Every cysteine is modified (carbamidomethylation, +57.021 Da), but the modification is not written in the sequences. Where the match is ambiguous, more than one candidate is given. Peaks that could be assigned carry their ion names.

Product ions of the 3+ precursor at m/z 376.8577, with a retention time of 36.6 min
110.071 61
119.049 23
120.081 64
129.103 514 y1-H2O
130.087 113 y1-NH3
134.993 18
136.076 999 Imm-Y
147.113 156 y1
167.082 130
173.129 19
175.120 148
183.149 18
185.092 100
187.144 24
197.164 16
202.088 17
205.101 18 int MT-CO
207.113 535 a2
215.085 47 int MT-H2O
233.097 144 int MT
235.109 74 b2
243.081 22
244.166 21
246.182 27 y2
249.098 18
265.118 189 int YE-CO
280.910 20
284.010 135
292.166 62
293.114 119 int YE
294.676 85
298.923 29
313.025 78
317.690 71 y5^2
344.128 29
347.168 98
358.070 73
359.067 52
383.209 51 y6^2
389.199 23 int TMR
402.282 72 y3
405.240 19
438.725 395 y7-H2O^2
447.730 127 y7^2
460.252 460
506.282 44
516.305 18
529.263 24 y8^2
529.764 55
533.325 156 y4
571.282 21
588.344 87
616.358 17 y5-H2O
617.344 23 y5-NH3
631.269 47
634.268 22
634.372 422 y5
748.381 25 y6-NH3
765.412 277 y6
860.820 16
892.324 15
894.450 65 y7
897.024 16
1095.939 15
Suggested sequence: AYEMTMRVK
Confidence: 99%
Modifications: none
Chemical formula: C48H81N13O14S2
Precursor mass error: +4.0 ppm
Matched intensity: 68%
Protein: Rhombotin-2 (LMO2, P25791)
Neutral mass: 1127.551 Da
Order taken from the database: none

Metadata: The sample originates from Homo sapiens. Enzymatic digestion was performed using trypsin. The peptide ions were fragmented by HCD.